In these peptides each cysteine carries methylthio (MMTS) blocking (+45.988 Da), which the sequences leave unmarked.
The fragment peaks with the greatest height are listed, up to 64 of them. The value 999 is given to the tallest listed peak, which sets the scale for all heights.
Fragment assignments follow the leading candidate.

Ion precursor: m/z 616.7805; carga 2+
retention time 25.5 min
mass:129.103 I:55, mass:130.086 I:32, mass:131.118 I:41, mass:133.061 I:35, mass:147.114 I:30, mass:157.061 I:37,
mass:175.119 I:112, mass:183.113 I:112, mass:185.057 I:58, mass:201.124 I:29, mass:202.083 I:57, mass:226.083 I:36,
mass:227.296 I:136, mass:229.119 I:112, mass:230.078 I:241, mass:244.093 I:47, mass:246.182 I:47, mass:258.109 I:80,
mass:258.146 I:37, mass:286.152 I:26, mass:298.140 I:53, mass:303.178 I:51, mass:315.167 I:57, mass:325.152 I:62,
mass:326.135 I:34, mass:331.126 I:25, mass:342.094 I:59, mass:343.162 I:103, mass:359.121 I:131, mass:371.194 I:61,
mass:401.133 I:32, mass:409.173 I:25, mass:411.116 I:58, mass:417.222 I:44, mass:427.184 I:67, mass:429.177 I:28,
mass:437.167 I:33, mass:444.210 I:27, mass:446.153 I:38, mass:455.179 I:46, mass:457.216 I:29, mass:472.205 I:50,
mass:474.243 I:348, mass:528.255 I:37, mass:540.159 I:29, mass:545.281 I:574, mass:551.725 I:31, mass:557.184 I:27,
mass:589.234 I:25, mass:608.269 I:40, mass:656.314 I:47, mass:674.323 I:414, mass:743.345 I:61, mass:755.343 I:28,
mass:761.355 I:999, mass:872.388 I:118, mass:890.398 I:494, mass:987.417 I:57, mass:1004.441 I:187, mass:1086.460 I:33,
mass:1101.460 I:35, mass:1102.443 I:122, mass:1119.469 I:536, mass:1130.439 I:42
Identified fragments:
175.119	y1
201.124	a2
202.083	N(+0.98)N-CO internal
226.083	NE-H2O internal
229.119	b2
230.078	N(+0.98)N internal
244.093	NE internal
258.109	EAG internal
286.152	y2-NH3
303.178	y2
315.167	a3
325.152	b3-H2O
326.135	b3-NH3
331.126	NES internal
343.162	b3
359.121	N(+0.98)NE internal
417.222	y3
444.210	a4
446.153	N(+0.98)NES internal
455.179	b4-NH3
457.216	y4-NH3
472.205	b4
474.243	y4
528.255	y5-NH3
545.281	y5
551.725	y10-NH3++
608.269	precursor-NH3++
656.314	y6-H2O
674.323	y6
743.345	y7-H2O
761.355	y7
872.388	y8-H2O
890.398	y8
987.417	y9-NH3
1004.441	y9
1101.460	y10-H2O
1102.443	y10-NH3
1119.469	y10
Possible identities:
1. LN(+0.98)NESEAGNQR | firm
Modified residues: deamidation on N2
Calculated monoisotopic mass: 1231.5429 Da
Error: +2.9 ppm
Share of listed intensity explained: 82%
Stretches of unproven order: none

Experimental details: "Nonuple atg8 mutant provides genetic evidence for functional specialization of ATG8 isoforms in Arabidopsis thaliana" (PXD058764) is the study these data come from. Material from Arabidopsis thaliana was analysed. The proteins had been digested by trypsin. The instrument was Orbitrap Exploris 480, and the fragmentation method was HCD.